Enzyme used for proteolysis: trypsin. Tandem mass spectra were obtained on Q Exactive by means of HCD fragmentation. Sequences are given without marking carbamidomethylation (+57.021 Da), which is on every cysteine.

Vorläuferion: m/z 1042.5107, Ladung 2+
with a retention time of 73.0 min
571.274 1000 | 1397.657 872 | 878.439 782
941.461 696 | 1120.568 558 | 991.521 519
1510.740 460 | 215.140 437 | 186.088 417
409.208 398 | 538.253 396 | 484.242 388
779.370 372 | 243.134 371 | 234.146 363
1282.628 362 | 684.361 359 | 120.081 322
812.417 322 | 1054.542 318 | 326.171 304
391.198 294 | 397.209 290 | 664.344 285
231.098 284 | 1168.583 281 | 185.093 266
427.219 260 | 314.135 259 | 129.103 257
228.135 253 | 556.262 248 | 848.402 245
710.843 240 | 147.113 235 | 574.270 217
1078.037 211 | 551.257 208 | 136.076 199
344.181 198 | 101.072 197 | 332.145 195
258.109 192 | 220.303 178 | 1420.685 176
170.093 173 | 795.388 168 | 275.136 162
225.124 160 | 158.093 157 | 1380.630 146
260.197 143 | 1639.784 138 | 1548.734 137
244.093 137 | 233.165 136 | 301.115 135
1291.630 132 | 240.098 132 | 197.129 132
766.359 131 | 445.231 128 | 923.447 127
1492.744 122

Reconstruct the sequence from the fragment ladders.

Neutral precursor mass: 2083.007 Da, from m/z 1042.5107 at charge 2+.

y series from the C-terminal end, starting value H2O + H+ (19.018):
y2 234.146: +215.128 = maybe K + S; order not shown
y3 397.209: +163.063 = Y
y4 484.242: +87.033 = S
y5 571.274: +87.032 = S
y6 684.361: +113.087 = L/I
y7 812.417: +128.056 = Q
y8 941.461: +129.044 = E
y9 1054.542: +113.081 = L/I
y10 1168.583: +114.041 = N
y11 1282.628: +114.045 = N
y12 1397.657: +115.029 = D
y13 1510.740: +113.083 = L/I
y14 1639.784: +129.044 = E
Last y -> MH+ (whole peptide): 444.23 = an unread stretch

From a start of one proton (1.007), the b ions read from the N-terminal end:
b2 243.134: +242.127 = maybe E + L/I, or K + N; order not shown
b3 344.181: +101.047 = T
b4 445.231: +101.050 = T
b5 574.270: +129.039 = E

The steps fix <gap 242.127>TTELDNNLEQLSSY<gap 215.128>, where a mass stands for residues that they leave open. Mass does not tell L from I, so L stands for either.

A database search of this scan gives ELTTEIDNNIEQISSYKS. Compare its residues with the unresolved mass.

- EL: calculated 242.127, observed 242.127
- KS: calculated 215.127, observed 215.128
The peptide's calculated mass is 2082.996 Da.

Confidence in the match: secure, 99%
Annotation:
y2 234.146
y3 397.209
y4 484.242
y5 571.274
y6 684.361
y7 812.417
y8 941.461
y9 1054.542
y10 1168.583
y11 1282.628
y12 1397.657
y13 1510.740
y14 1639.784
b2 243.134
b3 344.181
b4 445.231
b5 574.270
y7-NH3 795.388
y8-H2O 923.447
y12-NH3 1380.630
y13-H2O 1492.744
b2-H2O 225.124
b3-H2O 326.171
b4-H2O 427.219
b5-H2O 556.262
a2 215.140
internal NI 228.135
internal TE 231.098
internal EQ-H2O 240.098
internal EQ 258.109
internal TTE-H2O 314.135
internal TTE 332.145
imm Q 101.072
imm Y 136.076